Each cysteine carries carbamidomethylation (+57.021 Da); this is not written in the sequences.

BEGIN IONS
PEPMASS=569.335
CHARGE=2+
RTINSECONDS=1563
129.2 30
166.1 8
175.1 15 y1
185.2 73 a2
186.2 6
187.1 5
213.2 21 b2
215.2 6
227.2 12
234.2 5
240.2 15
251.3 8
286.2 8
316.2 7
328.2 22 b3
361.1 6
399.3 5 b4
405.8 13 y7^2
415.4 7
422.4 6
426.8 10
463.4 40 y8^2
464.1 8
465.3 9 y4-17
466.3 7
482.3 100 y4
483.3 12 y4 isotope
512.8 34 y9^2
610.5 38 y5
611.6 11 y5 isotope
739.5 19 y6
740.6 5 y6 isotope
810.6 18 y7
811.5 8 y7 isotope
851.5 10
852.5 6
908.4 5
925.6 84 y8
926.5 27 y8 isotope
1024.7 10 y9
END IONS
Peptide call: IVDAEKPPLR
Estimated confidence: confident, 99%
Competing matches: none close
Mods: none | Formula: C51H88N14O15 | Calculated monoisotopic mass: 1136.6554 Da | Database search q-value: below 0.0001 | Source protein: Short chain dehydrogenase (MSMEG_1114, A0QRH0) | Location: 231-240 | Organism: Mycolicibacterium smegmatis | Observed mass: 1136.655 Da

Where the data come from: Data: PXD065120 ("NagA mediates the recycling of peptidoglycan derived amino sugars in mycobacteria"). The sample was prepared from Mycolicibacterium smegmatis. Recorded for this sample: material: whole cells; medium: Middlebrook 7H9; time: mid-exponential phase (OD600 0.8); genotype: wild type. Digest: trypsin. The instrument used was Orbitrap Fusion. Low-resolution MS/MS; allow 0.5 m/z on fragment masses.